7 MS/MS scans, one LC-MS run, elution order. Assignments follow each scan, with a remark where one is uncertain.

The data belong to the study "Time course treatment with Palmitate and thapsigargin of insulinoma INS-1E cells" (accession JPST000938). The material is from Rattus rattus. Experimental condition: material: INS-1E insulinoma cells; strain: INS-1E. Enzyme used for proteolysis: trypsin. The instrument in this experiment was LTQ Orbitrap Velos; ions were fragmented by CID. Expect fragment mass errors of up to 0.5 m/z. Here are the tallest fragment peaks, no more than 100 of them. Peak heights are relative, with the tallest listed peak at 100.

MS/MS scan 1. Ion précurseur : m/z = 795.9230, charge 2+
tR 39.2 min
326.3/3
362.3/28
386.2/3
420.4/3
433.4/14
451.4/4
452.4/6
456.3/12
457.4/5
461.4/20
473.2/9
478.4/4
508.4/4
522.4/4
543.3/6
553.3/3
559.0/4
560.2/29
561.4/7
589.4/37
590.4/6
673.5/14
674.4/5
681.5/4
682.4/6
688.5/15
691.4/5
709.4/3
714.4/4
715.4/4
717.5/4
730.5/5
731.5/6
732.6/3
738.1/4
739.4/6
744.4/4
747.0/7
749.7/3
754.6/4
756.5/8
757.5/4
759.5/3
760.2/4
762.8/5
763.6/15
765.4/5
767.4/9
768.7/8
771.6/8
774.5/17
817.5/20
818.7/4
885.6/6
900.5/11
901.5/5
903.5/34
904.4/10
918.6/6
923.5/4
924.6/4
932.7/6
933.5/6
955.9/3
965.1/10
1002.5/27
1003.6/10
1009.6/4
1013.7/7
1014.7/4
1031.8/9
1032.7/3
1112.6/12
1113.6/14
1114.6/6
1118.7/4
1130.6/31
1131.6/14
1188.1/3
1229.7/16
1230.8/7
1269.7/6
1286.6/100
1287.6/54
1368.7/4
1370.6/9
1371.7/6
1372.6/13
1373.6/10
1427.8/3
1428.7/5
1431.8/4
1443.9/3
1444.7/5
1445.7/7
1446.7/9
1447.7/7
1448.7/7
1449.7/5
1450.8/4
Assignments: y4 (386.2) | y5 (473.2) | y6 (560.2) | y7 (673.5) | y8 (774.5) | y9 (903.5) | y10 (1002.5) | y11 (1130.6) | y12 (1229.7) | b1 (362.3) | b2 (461.4) | b3 (589.4) | b4 (688.5) | b5 (817.5) | b6 (918.6) | b7 (1031.8) | b8 (1118.7) | y5-NH3 (456.3) | y6-NH3 (543.3) | y8-H2O (756.5) | y11-H2O (1112.6) | y11-NH3 (1113.6) | b6-H2O (900.5) | b7-H2O (1013.7) | a2 (433.4) | y5-NH3 M+1 (457.4) | b3 M+1 (590.4) | y7 M+1 (674.4) | y8-H2O M+1 (757.5) | b5 M+1 (818.7) | y9 M+1 (904.4) | y10 M+1 (1003.6) | b7 M+1 (1032.7) | y11-NH3 M+1 (1114.6) | y11 M+1 (1131.6) | y12 M+1 (1230.8)
Top candidate: [+304.2054]-GVQVETISSGD[-18.0106]GR, 60%; or [+304.2054]-GVQVETISS[-18.0106]GDGR, 25%
These differ only in where the modification sits.

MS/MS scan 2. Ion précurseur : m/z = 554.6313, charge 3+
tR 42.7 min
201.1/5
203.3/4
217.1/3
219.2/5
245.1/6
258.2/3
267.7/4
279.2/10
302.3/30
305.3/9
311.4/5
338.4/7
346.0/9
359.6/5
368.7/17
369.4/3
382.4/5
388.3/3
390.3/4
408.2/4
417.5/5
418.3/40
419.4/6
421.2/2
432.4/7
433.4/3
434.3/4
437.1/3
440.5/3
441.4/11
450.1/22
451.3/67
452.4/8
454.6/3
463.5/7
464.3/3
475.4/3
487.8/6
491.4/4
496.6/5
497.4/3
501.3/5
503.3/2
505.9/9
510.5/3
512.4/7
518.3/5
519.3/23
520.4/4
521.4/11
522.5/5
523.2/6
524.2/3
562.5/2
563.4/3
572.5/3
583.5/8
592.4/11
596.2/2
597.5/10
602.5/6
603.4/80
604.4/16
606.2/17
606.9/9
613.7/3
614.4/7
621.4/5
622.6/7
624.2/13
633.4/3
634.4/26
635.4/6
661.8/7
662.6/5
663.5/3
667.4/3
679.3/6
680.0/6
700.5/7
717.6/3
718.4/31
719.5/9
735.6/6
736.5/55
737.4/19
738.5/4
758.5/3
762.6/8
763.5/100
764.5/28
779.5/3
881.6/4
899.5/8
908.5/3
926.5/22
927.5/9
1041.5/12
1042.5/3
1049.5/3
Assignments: y1 (451.3) | y3 (621.4) | y4 (736.5) | y4++ (368.7) | y5 (899.5) | y5++ (450.1) | b1 (418.3) | b2 (519.3) | b3 (634.4) | b4 (763.5) | b5 (926.5) | b6 (1041.5) | b6++ (521.4) | b8++ (606.2) | y1-NH3 (434.3) | y3-H2O (603.4) | y5-H2O++ (441.4) | y6-H2O++ (505.9) | b8-H2O++ (597.5) | a1 (390.3) | a2 (491.4) | b1 M+1 (419.4) | y1 M+1 (452.4) | b2 M+1 (520.4) | b3 M+1 (635.4) | y4 M+1 (737.4) | b4 M+1 (764.5) | b5 M+1 (927.5) | b6 M+1 (1042.5)
Top candidate: [+304.2054]-LTDEYDST[-18.0106]K[+304.2054], 75%; or [+304.2054]-LTDEYDS[-18.0106]TK[+304.2054], 15%
These differ only in where the modification sits.

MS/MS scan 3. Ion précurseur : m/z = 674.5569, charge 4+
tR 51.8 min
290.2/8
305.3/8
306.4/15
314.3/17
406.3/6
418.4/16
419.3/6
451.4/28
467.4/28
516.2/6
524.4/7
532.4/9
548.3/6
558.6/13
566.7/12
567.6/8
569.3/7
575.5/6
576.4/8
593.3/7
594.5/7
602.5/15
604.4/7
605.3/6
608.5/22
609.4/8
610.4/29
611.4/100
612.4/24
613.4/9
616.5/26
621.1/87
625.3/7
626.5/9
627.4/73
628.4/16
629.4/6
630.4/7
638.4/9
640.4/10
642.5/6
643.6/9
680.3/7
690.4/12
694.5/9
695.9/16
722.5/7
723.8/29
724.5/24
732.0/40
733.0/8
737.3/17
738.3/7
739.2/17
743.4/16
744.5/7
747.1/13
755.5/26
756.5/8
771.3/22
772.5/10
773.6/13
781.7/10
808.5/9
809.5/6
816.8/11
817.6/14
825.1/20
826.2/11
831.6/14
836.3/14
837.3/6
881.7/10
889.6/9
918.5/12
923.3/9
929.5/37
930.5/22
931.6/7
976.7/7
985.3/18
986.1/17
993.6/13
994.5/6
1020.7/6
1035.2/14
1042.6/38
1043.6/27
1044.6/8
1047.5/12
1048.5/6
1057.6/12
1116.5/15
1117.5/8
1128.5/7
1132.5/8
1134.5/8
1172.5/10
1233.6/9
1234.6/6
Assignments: y1 (451.4) | y2 (611.4) | y2++ (306.4) | y9++ (732.0) | y10++ (781.7) | y11++ (825.1) | y12++ (889.6) | b1 (406.3) | b2 (569.3) | b3 (640.4) | b4 (755.5) | b5 (918.5) | b6 (1047.5) | b7 (1134.5) | b8 (1233.6) | b10++ (739.2) | b14++ (993.6) | y2-H2O (593.3) | b7-H2O (1116.5) | y6-NH3 or b15++ (1042.6) | b4 M+1 (756.5) | b6 M+1 (1048.5) | b7-H2O M+1 (1117.5) | b8 M+1 (1234.6)
Top candidate: [+304.2054]-TYADYESVNEC[+57.0215]M[+31.9898]EGVC[+57.0215]K[+304.2054], 85%

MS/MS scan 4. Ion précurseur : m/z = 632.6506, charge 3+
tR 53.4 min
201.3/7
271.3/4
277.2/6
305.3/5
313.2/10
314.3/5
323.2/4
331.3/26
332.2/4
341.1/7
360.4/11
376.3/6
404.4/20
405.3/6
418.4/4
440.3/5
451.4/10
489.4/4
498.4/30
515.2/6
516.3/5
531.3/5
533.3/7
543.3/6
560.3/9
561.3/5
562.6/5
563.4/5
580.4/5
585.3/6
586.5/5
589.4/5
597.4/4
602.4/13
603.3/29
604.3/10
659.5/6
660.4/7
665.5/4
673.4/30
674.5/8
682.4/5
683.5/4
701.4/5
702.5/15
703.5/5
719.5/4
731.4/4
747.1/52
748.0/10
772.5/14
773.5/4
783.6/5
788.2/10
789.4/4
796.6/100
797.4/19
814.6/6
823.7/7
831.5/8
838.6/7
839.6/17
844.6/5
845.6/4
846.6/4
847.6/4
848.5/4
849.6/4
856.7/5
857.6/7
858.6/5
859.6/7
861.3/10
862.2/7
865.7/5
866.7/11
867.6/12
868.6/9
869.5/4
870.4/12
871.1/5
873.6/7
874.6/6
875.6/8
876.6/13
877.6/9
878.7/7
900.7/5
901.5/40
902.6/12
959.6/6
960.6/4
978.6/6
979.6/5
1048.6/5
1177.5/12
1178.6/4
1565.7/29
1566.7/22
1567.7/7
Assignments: y2 (331.3) | y4 (533.3) | y6 (719.5) | y6++ (360.4) | y7 (848.5) | y13++ (747.1) | b1 (404.4) | b4 (673.4) | b5 (772.5) | b6 (901.5) | b6++ (451.4) | b7 (1048.6) | b8 (1177.5) | b8++ (589.4) | b10++ (682.4) | b12 (1565.7) | b12++ (783.6) | b13++ (861.3) | y2-H2O (313.2) | y5-H2O (602.4) | y6-H2O (701.4) | y6-NH3 (702.5) | y7-NH3 (831.5) | b8-H2O++ (580.4) | a1 (376.3) | y8++ or y13+++ (498.4) | y5-NH3 or y10-H2O++ (603.3) | b1 M+1 (405.3) | b4 M+1 (674.5) | y6-NH3 M+1 (703.5) | b5 M+1 (773.5) | b6 M+1 (902.6) | b8 M+1 (1178.6) | b12 M+1 (1566.7)
Top candidate: [+304.2054]-VGDD[-18.0106]VEFEVSSDRR, 65%; or [+304.2054]-VGD[-18.0106]DVEFEVSSDRR, 25%
These differ only in where the modification sits.

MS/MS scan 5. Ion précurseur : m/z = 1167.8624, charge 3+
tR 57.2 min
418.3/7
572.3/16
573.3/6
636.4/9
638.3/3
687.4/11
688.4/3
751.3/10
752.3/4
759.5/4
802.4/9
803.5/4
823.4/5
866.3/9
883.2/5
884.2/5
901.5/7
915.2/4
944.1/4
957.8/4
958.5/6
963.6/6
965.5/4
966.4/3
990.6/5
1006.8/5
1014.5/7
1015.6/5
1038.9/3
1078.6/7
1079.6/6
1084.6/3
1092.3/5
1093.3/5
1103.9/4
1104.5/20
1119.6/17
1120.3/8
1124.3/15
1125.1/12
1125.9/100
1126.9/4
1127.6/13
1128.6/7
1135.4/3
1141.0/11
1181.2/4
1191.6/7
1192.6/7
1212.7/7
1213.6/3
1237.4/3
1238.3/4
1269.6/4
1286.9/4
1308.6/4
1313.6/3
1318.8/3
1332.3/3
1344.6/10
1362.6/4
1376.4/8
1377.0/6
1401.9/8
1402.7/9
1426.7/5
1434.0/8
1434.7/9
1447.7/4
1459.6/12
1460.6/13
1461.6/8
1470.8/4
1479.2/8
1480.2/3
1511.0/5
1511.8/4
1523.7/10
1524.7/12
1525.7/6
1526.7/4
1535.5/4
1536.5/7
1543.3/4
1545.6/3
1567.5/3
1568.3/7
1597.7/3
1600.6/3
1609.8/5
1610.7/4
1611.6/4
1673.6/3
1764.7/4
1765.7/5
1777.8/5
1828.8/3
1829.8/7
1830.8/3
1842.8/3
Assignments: y5 (636.4) | y6 (751.3) | y7 (866.3) | y8 (965.5) | y9 (1078.6) | y10 (1191.6) | y13 (1523.7) | y16 (1828.8) | y22++ (1238.3) | y24++ (1332.3) | b1 (418.3) | b7 (1084.6) | b9 (1313.6) | b10 (1426.7) | b12 (1673.6) | b21++ (1318.8) | b22++ (1376.4) | y15-H2O+++ or y15-NH3+++ (572.3) | y6 M+1 (752.3) | y8 M+1 (966.4) | y13 M+1 (1524.7)
Top candidate: [+304.2054]-IM[+31.9898]EEGMGQTISC[+57.0215]PAHGC[+57.0215]DILVDDNTVM[+15.9949]R, 20%; or [+304.2054]-IMEEGM[+31.9898]GQTISC[+57.0215]PAHGC[+57.0215]DILVDDNTVM[+15.9949]R, 15%
These differ only in where the modification sits.

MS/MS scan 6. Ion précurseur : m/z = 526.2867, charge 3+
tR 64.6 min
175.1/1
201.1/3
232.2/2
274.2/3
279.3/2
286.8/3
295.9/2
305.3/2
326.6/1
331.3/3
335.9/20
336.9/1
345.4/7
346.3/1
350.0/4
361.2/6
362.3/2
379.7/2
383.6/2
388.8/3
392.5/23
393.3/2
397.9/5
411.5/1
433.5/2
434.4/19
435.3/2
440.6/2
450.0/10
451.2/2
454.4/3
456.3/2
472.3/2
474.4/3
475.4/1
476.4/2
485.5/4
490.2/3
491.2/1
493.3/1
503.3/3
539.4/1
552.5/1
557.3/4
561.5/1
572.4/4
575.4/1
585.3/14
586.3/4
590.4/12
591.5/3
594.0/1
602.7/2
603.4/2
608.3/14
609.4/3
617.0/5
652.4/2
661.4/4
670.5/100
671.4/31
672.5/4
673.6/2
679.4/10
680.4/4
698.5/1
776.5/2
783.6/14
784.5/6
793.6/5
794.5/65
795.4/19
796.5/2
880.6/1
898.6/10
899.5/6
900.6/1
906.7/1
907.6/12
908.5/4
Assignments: -
Top candidate: unassigned

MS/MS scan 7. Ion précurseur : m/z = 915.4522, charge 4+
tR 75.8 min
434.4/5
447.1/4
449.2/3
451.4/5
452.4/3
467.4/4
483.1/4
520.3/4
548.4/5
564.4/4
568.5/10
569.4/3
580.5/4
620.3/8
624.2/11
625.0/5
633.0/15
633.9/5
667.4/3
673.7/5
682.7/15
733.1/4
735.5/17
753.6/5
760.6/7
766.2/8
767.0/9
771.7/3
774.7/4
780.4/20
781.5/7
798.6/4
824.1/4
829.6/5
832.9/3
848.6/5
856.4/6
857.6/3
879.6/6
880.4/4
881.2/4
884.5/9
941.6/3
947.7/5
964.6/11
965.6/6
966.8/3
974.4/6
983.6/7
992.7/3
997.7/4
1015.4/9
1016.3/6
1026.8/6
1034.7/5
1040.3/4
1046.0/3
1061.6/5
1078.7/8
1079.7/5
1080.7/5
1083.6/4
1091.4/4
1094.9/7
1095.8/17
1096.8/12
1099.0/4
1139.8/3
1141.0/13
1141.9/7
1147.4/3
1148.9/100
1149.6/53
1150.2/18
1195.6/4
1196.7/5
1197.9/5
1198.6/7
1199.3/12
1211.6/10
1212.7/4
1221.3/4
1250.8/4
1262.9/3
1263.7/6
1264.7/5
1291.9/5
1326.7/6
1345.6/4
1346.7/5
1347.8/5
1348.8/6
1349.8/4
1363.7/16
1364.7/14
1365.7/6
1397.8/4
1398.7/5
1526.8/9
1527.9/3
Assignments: y1 (451.4) | y13++ (941.6) | y14++ (1015.4) | y17++ (1148.9) | b3 (667.4) | b4 (780.4) | b6 (964.6) | b7 (1078.7) | b8++ (568.5) | b9++ (633.0) | b10 (1363.7) | b10++ (682.7) | b18-H2O++ (1095.8) | b4 M+1 (781.5) | b6 M+1 (965.6) | b7 M+1 (1079.7) | b10 M+1 (1364.7)
Top candidate: [+304.2054]-M[+15.9949]NTLLANGEVPGLFEGDEYATLM[+31.9898]TQC[+57.0215]K[+304.2054], 35%